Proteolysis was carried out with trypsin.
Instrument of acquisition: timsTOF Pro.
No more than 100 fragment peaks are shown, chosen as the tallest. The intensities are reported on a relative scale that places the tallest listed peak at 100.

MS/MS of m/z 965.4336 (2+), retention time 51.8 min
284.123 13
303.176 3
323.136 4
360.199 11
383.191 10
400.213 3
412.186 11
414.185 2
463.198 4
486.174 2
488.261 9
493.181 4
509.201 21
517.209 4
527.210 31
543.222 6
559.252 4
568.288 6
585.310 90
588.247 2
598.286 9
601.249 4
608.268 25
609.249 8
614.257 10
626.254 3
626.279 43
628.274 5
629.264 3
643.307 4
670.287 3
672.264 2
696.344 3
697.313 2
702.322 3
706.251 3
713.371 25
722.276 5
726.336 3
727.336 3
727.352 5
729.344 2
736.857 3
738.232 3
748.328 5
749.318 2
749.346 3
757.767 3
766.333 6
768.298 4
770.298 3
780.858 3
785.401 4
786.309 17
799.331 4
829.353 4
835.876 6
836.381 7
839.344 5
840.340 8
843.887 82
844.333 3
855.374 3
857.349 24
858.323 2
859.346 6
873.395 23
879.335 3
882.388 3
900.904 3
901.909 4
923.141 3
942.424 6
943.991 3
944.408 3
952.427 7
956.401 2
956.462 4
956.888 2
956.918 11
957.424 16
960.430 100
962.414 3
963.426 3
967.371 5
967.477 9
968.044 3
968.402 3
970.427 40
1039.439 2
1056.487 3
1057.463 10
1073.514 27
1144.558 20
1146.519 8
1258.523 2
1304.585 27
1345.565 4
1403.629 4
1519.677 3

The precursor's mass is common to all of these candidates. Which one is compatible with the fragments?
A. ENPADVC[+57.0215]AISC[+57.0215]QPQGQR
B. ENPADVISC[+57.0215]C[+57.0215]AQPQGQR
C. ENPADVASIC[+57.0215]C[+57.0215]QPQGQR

Pick A, ENPADVC[+57.0215]AISC[+57.0215]QPQGQR.

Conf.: near certain, 99%
Marked peaks:
- internal-PAD, 284.123
- y2, 303.176
- b3-H2O, 323.136
- y3, 360.199
- internal-PADV, 383.191
- b4, 412.186
- y4, 488.261
- b5-H2O, 509.201
- b5, 527.210
- internal-PADVC[+57.0215], 543.222
- y5-NH3, 568.288
- y5, 585.310
- a6, 598.286
- b6-H2O, 608.268
- b6-NH3, 609.249
- internal-PADVC[+57.0215]A, 614.257
- b6, 626.279
- y6-NH3, 696.344
- y12 2+, 702.322
- y6, 713.371
- b7-H2O, 768.298
- b7, 786.309
- a8, 829.353
- b8-H2O, 839.344
- y15 2+, 843.887
- b8, 857.349
- y7, 873.395
- y16 2+, 900.904
- y8-H2O, 942.424
- b9-H2O, 952.427
- precursor-NH3 2+, 956.918
- precursor-NH3 2+ isotope, 957.424
- y8, 960.430
- b9, 970.427
- b10-H2O, 1039.439
- y9-NH3, 1056.487
- b10, 1057.463
- y9, 1073.514
- y10, 1144.558
- y11, 1304.585
- b12, 1345.565
- y12, 1403.629